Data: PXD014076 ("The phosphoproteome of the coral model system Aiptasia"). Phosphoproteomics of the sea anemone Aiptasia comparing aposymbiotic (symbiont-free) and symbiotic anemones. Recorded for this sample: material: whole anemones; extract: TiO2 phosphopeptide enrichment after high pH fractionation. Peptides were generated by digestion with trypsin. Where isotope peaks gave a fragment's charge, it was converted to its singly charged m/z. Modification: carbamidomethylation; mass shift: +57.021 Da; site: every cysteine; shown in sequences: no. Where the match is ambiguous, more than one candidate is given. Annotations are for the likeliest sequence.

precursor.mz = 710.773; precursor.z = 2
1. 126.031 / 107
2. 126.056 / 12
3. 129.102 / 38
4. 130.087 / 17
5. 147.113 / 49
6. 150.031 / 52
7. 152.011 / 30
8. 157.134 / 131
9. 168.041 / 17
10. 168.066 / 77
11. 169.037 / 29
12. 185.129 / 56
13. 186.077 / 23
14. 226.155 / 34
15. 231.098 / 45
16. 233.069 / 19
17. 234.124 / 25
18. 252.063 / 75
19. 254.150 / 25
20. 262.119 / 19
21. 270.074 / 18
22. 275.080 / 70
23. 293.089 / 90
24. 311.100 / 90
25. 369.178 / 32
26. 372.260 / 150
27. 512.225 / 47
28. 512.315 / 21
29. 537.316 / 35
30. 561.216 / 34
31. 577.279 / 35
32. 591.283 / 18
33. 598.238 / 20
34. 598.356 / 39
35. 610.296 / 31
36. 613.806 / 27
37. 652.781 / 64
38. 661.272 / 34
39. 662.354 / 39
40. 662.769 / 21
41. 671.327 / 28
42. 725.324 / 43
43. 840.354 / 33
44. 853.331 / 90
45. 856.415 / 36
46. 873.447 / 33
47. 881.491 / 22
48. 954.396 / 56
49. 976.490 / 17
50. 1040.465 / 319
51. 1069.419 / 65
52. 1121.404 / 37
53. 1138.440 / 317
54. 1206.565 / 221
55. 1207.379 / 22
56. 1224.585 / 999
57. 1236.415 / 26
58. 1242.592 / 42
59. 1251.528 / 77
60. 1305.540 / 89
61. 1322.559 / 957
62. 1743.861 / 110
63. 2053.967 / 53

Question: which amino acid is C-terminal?
Lysine (K)

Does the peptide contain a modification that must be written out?
Yes. The peptide carries the following: phosphorylation on S3 and phosphorylation on T9.

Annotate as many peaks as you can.
129.102 y1-H2O
130.087 y1-NH3
147.113 y1
157.134 a2
185.129 b2
254.150 b3-H3PO4
369.178 b4-H3PO4
372.260 y3
512.315 y5-H3PO4
610.296 y5
725.324 y6
840.354 y7
856.415 y8-H3PO4
954.396 y8
1069.419 y9
1138.440 y10-H3PO4
1236.415 y10
1251.528 y11-H3PO4

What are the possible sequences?
ALS[Phospho]DNDDGT[Phospho]PKK (very high)

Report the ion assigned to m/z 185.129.
The peak at m/z 185.129 comes from b2, that is, the first 2 residues (AL), charge 1+.

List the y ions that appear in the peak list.
y1, y3, y5, y6, y7, y8, y9 and y10.

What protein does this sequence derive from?
RRM domain-containing protein (A0A913YCW1), residues 555 to 566.

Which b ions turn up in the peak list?
b2.